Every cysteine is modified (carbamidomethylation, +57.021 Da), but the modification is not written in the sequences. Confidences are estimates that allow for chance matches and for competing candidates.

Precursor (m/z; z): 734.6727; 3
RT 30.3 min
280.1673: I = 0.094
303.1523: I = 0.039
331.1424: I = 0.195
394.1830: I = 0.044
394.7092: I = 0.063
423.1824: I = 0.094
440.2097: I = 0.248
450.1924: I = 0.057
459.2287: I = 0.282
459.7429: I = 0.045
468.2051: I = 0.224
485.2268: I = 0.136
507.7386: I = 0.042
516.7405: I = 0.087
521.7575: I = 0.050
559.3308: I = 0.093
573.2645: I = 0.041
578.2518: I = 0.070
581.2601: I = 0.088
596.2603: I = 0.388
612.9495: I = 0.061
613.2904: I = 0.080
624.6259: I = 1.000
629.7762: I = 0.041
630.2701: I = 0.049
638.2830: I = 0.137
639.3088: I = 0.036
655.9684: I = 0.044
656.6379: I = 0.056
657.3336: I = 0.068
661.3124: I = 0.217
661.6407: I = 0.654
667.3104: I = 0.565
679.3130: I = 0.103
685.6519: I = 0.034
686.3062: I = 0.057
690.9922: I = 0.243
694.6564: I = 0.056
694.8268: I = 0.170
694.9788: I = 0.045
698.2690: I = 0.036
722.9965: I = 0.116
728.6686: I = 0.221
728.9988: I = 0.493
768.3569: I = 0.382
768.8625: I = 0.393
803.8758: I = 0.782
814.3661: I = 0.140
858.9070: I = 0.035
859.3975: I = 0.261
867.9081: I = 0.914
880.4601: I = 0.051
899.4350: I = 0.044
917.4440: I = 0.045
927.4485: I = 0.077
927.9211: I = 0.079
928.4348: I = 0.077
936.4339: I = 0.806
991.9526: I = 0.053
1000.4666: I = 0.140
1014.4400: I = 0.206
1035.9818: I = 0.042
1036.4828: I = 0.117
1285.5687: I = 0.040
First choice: MAQHQAFLNEDENDRLDR (near certain, 99%)
Backbone bonds with an ion: 14 of 17
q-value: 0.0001
Measured neutral mass: 2200.996 Da
Fragment assignments: 559.3308 [y4], 280.1673 [y4(2+)], 394.7092 [y6(2+)], 917.4440 [y7], 459.2287 [y7(2+)], 516.7405 [y8(2+)], 581.2601 [y9(2+)], 638.2830 [y10(2+)], 694.8268 [y11(2+)], 768.3569 [y12(2+)], 803.8758 [y13(2+)], 867.9081 [y14(2+)], 936.4339 [y15(2+)], 624.6259 [y15(3+)], 1000.4666 [y16(2+)], 667.3104 [y16(3+)], 1035.9818 [y17(2+)], 690.9922 [y17(3+)], 331.1424 [b3], 468.2051 [b4], 596.2603 [b5], 814.3661 [b7], 927.4485 [b8], 1285.5687 [b11], 1014.4400 [b17(2+)], 657.3336 [y5-NH3], 899.4350 [y7-H2O], 507.7386 [y8-H2O(2+)], 629.7762 [y10-NH3(2+)], 686.3062 [y11-NH3(2+)], 858.9070 [y14-H2O(2+)], 859.3975 [y14-NH3(2+)], 927.9211 [y15-NH3(2+)], 991.9526 [y16-NH3(2+)], 450.1924 [b4-H2O], 578.2518 [b5-H2O], 303.1523 [a3], 440.2097 [a4], 728.6686 [precursor-H2O(3+)], 728.9988 [precursor-NH3(3+)], 394.1830 [int. QHQ], 768.8625 [y12(2+) M+1]

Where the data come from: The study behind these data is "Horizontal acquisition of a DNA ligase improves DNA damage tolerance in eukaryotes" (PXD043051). The sample analysed here came from Adineta vaga. Sample details: material: whole animal soluble protein extract. Enzyme used for proteolysis: trypsin. Run on timsTOF Pro.